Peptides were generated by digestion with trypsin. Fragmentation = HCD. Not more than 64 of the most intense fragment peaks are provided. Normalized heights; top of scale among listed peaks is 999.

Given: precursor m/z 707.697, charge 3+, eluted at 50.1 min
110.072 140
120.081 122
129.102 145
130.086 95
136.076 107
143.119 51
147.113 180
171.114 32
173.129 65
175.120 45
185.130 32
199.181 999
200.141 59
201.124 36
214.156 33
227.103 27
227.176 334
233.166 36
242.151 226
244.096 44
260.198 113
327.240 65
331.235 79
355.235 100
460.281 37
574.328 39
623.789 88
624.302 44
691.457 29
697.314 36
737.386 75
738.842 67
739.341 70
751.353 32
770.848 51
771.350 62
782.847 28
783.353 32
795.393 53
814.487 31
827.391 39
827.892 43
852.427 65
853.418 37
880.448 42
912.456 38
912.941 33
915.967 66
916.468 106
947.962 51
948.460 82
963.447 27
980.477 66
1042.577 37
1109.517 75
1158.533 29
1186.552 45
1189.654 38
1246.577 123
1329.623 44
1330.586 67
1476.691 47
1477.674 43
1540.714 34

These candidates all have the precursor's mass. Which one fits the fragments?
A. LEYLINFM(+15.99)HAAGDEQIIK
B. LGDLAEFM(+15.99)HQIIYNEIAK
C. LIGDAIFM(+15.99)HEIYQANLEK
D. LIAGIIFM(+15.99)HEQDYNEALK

Option D: LIAGIIFM(+15.99)HEQDYNEALK.

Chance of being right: 99%
Assignments:
199.18 → a2
227.18 → b2
242.15 → int. IAG
147.11 → y1
129.10 → y1-H2O
110.07 → imm(H)
1246.58 → y10
120.08 → imm(F)
260.20 → y2
136.08 → imm(Y)
355.24 → b4
130.09 → y1-NH3
623.79 → y10++
948.46 → y16++ isotope
331.24 → y3
1109.52 → y9
737.39 → y6
739.34 → y12-CH4SO++ isotope
738.84 → y12-CH4SO++
980.48 → y8
327.24 → a4
852.43 → y7
771.35 → y12++ isotope
795.39 → y13-CH4SO++
770.85 → y12++
143.12 → int. GI-CO
947.96 → y16++
1476.69 → y12-CH4SO
244.10 → int. QD
1329.62 → y11-CH4SO
827.89 → y13++ isotope
827.39 → y13++
574.33 → y5
912.46 → y15++
460.28 → y4
697.31 → y11++
171.11 → int. GI
185.13 → int. IA
963.45 → y8-NH3